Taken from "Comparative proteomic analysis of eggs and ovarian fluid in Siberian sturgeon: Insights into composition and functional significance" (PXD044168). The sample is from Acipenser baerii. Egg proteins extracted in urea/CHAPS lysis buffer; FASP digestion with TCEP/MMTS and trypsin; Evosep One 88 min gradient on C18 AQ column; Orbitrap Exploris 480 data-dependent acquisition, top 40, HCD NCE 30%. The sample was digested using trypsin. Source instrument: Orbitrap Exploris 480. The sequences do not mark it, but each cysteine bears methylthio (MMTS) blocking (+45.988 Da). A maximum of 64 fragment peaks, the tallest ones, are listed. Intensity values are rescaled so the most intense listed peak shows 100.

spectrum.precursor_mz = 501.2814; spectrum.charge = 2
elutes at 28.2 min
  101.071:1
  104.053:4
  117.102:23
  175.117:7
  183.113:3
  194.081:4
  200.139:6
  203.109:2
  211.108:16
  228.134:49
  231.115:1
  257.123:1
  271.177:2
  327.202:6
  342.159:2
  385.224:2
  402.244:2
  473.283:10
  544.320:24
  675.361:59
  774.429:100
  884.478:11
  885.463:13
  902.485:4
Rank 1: VQVMAANLR [0.99]
PTMs: none
Chemical formula: C42H76N14O12S
Monoisotopic mass: 1000.5488 Da
Precursor error: -0.5 ppm
Neutral mass: 1000.548 Da
Residues the ladder does not order: N7-L8
Fragment assignments: immonium Q (101.071); immonium M (104.053); y1 (175.117); a2 (200.139); b2-NH3 (211.108); b2 (228.134); int. VM (231.115); int. AAN (257.123); y2-NH3 (271.177); b3 (327.202); y3-NH3 (385.224); y3 (402.244); y4 (473.283); y5 (544.320); y6 (675.361); y7 (774.429); y8-NH3 (885.463); y8 (902.485)